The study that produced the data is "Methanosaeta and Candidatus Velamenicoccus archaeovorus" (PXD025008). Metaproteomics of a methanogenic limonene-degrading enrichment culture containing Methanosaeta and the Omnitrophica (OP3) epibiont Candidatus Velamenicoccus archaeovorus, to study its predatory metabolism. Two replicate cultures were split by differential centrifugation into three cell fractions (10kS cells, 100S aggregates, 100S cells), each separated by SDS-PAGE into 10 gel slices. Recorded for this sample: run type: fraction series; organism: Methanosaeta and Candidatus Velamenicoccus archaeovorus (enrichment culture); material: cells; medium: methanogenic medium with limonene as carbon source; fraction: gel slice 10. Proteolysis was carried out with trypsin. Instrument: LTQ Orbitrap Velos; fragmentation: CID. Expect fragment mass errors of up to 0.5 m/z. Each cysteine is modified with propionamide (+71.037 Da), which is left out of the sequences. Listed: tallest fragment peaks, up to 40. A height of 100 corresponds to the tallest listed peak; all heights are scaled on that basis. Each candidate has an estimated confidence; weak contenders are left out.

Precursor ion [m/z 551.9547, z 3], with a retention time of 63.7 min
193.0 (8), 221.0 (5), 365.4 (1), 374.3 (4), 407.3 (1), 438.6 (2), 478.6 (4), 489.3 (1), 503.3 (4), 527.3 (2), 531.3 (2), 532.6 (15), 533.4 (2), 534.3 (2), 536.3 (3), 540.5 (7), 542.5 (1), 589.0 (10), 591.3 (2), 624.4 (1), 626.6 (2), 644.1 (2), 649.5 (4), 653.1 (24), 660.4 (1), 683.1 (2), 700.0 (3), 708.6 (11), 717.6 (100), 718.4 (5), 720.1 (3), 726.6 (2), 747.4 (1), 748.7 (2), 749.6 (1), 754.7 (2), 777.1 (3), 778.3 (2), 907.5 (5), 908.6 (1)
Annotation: y4 (536.3), y5 +L (649.5), y7 +EE (907.5), y8(2+) +R (532.6), y9(2+) +L (589.0), y10(2+) +Q (653.1), y11(2+) +E (717.6), b2 +GY (221.0), b6 (747.4), b6(2+) (374.3), b8(2+) +EE (503.3), y11-H2O(2+) (708.6), a2 (193.0), y7 iso1 (908.6)
Best hit: GYEQLREELEFLK
Confidence: 0.99
Mass error: +0.8 ppm; Matched intensity: 76%; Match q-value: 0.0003